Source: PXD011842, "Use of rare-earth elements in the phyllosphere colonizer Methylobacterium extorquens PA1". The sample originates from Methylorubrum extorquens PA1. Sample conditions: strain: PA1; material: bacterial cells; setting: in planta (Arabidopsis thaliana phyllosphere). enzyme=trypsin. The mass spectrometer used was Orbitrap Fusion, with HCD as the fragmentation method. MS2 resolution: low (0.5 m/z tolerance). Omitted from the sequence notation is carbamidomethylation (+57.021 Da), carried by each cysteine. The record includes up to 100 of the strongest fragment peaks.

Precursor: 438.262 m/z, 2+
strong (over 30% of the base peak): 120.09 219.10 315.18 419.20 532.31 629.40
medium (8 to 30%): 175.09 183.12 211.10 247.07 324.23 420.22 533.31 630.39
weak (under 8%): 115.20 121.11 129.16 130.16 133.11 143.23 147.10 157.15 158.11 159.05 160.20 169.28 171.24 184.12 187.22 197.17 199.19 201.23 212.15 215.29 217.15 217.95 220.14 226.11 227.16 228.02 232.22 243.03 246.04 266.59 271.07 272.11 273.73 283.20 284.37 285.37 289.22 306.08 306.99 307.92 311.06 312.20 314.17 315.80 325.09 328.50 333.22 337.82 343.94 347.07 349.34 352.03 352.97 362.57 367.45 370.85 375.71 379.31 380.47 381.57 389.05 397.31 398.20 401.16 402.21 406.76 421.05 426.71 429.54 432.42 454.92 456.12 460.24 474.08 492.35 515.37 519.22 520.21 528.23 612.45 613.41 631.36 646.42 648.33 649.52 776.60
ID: VFPLLMR [confident]
PTMs: none
Monoisotopic mass: 874.5099 Da
Explained intensity: 65%
Bond coverage: 5 of 6
Order not shown by the fragments: V1-F2
Fragment annotation:
629.40 → y5
120.09 → immonium F
219.10 → a2
419.20 → y3
315.18 → y5^2
532.31 → y4
630.39 → y5 13C
175.09 → y1
247.07 → b2
420.22 → y3 13C
533.31 → y4 13C
306.08 → y2
402.21 → y3-17
157.15 → y1-18